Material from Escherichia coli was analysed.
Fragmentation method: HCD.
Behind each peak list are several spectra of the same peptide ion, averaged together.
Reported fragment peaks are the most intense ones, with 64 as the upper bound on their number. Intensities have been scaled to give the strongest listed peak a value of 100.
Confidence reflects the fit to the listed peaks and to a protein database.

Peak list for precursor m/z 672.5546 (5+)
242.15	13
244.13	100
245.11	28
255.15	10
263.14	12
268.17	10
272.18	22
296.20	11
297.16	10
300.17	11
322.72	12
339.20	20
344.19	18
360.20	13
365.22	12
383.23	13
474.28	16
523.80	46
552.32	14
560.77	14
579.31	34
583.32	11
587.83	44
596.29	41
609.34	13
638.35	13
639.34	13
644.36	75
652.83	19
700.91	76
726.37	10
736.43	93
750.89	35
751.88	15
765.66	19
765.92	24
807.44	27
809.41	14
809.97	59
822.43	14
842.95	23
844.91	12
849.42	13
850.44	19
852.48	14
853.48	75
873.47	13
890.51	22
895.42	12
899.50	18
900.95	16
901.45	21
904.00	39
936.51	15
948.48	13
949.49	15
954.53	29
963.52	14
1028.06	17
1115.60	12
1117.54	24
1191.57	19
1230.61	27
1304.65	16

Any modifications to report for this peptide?
No.

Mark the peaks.
736.43 y13++, 700.91 y12++, 644.36 y11++, 853.48 y15++, 809.97 y14++, 523.80 y9++, 587.83 y10++, 596.29 b10++, 904.00 y16++, 579.31 y10-NH3++, 954.53 y17++, 272.18 a2, 1191.57 b10, 652.83 b11++, 344.19 internal LET, 1028.06 y18++, 1304.65 b11, 560.77 b9++, 873.47 y7-NH3, 242.15 internal LQ, 895.42 b7, 322.72 y5++, 300.17 b2, 726.37 b12++, 297.16 internal PQA

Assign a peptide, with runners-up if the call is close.
WLETHPMPQALFTTSFALLQGVMDVTLRR
Confidence in the match: firm

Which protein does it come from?
Catabolite repressor/activator (cra, P0ACP1), residues 232 to 260.